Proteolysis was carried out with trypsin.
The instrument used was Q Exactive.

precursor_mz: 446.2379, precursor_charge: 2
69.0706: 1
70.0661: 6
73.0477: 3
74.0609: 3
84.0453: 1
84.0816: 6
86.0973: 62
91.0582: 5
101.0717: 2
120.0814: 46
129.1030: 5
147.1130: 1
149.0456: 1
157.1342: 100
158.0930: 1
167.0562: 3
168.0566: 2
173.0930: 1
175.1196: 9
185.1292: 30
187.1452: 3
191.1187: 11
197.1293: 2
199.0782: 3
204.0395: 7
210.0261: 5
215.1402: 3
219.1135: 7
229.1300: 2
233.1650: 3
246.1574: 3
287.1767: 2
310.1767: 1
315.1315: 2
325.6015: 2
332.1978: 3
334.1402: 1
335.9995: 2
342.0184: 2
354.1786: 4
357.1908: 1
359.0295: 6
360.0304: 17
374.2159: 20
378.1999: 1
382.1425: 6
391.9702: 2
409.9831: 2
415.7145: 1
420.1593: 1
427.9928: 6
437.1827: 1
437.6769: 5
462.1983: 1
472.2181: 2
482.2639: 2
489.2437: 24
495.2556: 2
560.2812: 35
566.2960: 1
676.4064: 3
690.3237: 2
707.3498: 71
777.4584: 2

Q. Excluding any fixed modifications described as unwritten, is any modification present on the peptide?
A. The answer is no.

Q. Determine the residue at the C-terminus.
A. It is arginine (R).

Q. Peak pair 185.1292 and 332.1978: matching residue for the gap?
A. The observed gap, 147.0686, agrees with the residue mass of phenylalanine (F), 147.0684.

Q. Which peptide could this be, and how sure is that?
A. AIFADQAR - firm, 99%

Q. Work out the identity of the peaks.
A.
  175.1196 y1
  246.1574 y2
  374.2159 y3
  489.2437 y4
  560.2812 y5
  707.3498 y6
  354.1786 y6^2
  185.1292 b2
  332.1978 b3
  158.0930 y1-NH3
  229.1300 y2-NH3
  357.1908 y3-NH3
  472.2181 y4-NH3
  690.3237 y6-NH3
  157.1342 a2
  191.1187 internal FA-CO
  219.1135 internal FA
  315.1315 internal ADQ
  334.1402 internal FAD
  462.1983 internal FADQ
  84.0453 imm. Q-NH3
  86.0973 imm. L/I
  101.0717 imm. Q
  120.0814 imm. F

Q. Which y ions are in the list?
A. y1, y2, y3, y4, y5 and y6.